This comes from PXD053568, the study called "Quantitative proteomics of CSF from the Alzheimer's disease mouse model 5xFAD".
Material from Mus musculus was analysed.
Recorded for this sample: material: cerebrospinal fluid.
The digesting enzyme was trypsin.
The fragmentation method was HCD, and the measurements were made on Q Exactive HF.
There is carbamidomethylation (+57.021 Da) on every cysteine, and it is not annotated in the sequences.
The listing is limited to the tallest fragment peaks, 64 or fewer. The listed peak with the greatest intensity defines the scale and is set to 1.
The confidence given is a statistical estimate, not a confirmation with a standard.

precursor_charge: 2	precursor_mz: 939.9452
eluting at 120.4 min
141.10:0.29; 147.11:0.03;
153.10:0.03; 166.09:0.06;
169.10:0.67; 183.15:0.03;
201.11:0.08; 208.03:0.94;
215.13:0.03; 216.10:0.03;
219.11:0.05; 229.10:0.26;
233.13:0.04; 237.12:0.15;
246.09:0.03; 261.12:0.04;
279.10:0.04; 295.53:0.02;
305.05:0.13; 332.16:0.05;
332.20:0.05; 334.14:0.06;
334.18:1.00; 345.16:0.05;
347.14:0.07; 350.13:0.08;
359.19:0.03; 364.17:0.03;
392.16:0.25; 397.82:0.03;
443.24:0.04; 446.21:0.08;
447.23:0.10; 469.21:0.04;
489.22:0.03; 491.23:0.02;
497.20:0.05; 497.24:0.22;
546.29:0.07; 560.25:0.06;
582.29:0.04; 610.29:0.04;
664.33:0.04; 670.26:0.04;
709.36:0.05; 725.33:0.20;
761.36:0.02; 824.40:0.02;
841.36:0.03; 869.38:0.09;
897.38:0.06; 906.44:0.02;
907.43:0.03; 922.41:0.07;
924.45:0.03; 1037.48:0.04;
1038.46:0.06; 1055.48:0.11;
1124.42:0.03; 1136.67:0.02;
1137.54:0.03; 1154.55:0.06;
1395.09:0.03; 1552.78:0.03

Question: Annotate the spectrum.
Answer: 166.09: y1 +F, 237.12: y2 +A, 334.18: y3 +P, 497.24: y4 +Y, 725.33: y6 +PM, 824.40: y7 +V, 279.10: b2 +YD, 350.13: b3 +A, 497.20: b4 +F, 610.29: b5 +L, 709.36: b6 +V, 924.45: b8 +TN, 1055.48: b9 +M, 1154.55: b10 +V, 219.11: y2-18, 906.44: b8-18, 907.43: b8-17, 1037.48: b9-18, 1038.46: b9-17, 1137.54: b10-17, 469.21: a4, 582.29: a5, 332.16: int(YPA), 332.20: int(AFL), 334.14: int(DAF), 345.16: int(NMV), 347.14: int(TNM), 392.16: int(PMY), 446.21: int(VTNM), 447.23: int(DAFL), 489.22: int(PMYP), 491.23: int(VPMY), 560.25: int(PMYPA)

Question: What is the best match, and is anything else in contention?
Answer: YDAFLVTNMVPMYPAF (99%)

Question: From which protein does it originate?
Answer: Autotaxin (Enpp2, Q9R1E6), residues 693 to 708.

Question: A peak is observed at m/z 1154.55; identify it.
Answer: The ion b10 gives the peak at m/z 1154.55; it corresponds to the first 10 residues (YDAFLVTNMV), charge 1+.